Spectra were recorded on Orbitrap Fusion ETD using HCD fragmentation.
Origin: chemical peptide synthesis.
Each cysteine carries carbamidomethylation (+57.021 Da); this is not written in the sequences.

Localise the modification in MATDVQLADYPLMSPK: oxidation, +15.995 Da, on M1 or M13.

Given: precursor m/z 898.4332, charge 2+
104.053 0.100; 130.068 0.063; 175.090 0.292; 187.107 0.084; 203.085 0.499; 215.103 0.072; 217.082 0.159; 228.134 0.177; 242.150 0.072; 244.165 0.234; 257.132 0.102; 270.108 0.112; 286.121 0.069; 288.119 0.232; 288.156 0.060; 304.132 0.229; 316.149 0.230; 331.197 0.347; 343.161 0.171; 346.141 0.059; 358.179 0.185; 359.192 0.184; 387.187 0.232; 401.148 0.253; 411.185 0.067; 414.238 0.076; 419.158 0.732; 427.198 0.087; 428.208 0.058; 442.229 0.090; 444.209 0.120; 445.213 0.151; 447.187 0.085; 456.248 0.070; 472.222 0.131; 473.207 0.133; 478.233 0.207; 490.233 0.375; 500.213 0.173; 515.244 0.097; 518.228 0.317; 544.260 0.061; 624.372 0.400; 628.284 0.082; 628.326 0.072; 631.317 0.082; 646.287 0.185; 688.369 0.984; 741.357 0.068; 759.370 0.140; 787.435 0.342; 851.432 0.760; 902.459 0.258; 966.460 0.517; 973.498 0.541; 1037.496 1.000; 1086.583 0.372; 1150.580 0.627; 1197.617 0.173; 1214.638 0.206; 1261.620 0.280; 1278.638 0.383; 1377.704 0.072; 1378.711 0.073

The modification is located at M13, i.e. MATDVQLADYPLM[Oxidation]SPK. The modification must be on M13, not on M1, to fit y6+ at 688.369, y7+ at 851.432 and y9+ at 1037.496.

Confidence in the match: confident
Peak labels: 244.165: y2+, 331.197: y3+, 478.233: y4+, 688.369: y6+, 851.432: y7+, 966.460: y8+, 1037.496: y9+, 1150.580: y10+, 1278.638: y11+, 1377.704: y12+, 203.085: b2+, 304.132: b3+, 419.158: b4+, 518.228: b5+, 646.287: b6+, 759.370: b7+, 414.238: y4-CH4SO+, 624.372: y6-CH4SO+, 787.435: y7-CH4SO+, 902.459: y8-CH4SO+, 973.498: y9-CH4SO+, 1086.583: y10-CH4SO+, 1214.638: y11-CH4SO+, 1261.620: y11-NH3+, 286.121: b3-H2O+, 401.148: b4-H2O+, 500.213: b5-H2O+, 741.357: b7-H2O+, 175.090: a2+, 490.233: a5+, 187.107: DV-CO internal, 215.103: DV internal, 217.082: TD internal, 228.134: VQ internal, 242.150: QL internal, 270.108: ATD-H2O internal, 288.119: ATD internal, 316.149: TDV internal, 343.161: DVQ internal, 358.179: PLM[Oxidation] internal, 387.187: ATDV internal, 428.208: QLAD internal, 444.209: TDVQ internal, 445.213: PLM[Oxidation]S internal, 447.187: ADYP internal, 456.248: DVQL internal, 104.053: imm(M), 1378.711: y12+ iso1